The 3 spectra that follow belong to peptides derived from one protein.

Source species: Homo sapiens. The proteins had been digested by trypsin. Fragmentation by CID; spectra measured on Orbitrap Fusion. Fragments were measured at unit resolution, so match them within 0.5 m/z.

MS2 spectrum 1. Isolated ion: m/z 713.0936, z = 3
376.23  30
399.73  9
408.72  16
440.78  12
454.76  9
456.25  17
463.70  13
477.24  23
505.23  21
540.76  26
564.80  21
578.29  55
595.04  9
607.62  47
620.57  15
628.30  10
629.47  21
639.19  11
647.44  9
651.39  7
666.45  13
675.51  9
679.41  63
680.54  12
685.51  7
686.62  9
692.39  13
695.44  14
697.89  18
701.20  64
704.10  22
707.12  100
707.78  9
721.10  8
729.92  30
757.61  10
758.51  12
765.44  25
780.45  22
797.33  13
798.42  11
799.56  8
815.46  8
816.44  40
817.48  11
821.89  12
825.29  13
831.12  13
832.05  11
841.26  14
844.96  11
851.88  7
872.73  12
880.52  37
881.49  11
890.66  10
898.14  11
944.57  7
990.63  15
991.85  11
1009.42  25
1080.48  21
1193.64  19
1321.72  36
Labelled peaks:
y1+: 376.23
y2+: 477.24
y3+: 578.29
y4+: 679.41
y5+: 816.44
y5++: 408.72
y6+: 944.57
y8++: 564.80
y9++: 629.47
y13++: 841.26
y14++: 898.14
b2+: 456.25
b4+: 666.45
b5+: 765.44
b6+: 880.52
b7++: 505.23
b8++: 540.76
b9+: 1193.64
b10+: 1321.72
b11++: 729.92
b12++: 780.45
b13++: 831.12
b11-H2O++: 721.10
b13-H2O++: 821.89
parent-H2O+++: 707.12
y4+ M+1: 680.54
y5+ M+1: 817.48
Assignment: [TMT6plex]-ILPLVDEALQHTTTK[TMT6plex]
Match confidence: 0.99
Lower-ranked matches: n/a

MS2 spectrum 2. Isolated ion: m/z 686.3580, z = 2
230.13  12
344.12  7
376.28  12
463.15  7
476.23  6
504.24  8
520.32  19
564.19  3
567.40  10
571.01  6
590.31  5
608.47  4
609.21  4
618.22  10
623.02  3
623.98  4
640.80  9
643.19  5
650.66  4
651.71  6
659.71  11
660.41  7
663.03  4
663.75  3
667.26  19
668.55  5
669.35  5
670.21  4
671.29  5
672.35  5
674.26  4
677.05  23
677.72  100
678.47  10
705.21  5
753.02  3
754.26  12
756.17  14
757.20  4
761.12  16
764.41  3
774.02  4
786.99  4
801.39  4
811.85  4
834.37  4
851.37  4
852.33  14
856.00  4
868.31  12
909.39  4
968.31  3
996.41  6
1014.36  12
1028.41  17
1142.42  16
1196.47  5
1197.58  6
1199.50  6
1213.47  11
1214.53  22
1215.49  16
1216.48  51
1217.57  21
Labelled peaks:
y1+: 376.28
y2+: 463.15
y3+: 520.32
y4+: 667.26
y5+: 754.26
y6+: 868.31
y7+: 1028.41
b1+: 344.12
b2+: 504.24
b3+: 618.22
b4+: 705.21
b5+: 852.33
b6+: 909.39
b7+: 996.41
y6-NH3+: 851.37
b5-H2O+: 834.37
a2+: 476.23
a3+: 590.31
parent-H2O++: 677.72
Assignment: [TMT6plex]-NC[Carbamidomethyl]NSFGSK[TMT6plex]
Match confidence: 0.99
Lower-ranked matches: n/a

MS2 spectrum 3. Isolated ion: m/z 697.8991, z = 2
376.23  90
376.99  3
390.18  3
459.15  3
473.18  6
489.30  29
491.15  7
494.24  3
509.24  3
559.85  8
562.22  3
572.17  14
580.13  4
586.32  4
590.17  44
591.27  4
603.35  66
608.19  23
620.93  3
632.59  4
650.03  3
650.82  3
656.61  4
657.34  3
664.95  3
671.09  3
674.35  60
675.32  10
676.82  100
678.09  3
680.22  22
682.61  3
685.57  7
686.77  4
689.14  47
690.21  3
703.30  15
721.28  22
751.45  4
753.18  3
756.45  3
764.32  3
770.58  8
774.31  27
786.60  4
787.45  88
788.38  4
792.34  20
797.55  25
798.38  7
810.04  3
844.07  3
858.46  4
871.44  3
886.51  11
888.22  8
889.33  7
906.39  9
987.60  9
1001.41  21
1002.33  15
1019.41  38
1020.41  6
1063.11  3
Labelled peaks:
y1+: 376.23
y2+: 489.30
y3+: 603.35
y4+: 674.35
y5+: 787.45
y6+: 886.51
y7+: 987.60
y7++: 494.24
b4+: 509.24
b5+: 608.19
b6+: 721.28
b7+: 792.34
b8+: 906.39
b9+: 1019.41
y3-NH3+: 586.32
y4-NH3+: 657.34
b3-H2O+: 390.18
b4-H2O+: 491.15
b5-H2O+: 590.17
b6-H2O+: 703.30
b7-H2O+: 774.31
b9-H2O+: 1001.41
a7+: 764.32
parent-H2O++: 689.14
b5-H2O+ M+1: 591.27
y4+ M+1: 675.32
y5+ M+1: 788.38
b9-H2O+ M+1: 1002.33
b9+ M+1: 1020.41
Assignment: EFMTVLANLK[TMT6plex]
Match confidence: 0.99
Lower-ranked matches: n/a

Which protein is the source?
Laminin subunit alpha-2 (LAMA2, P24043).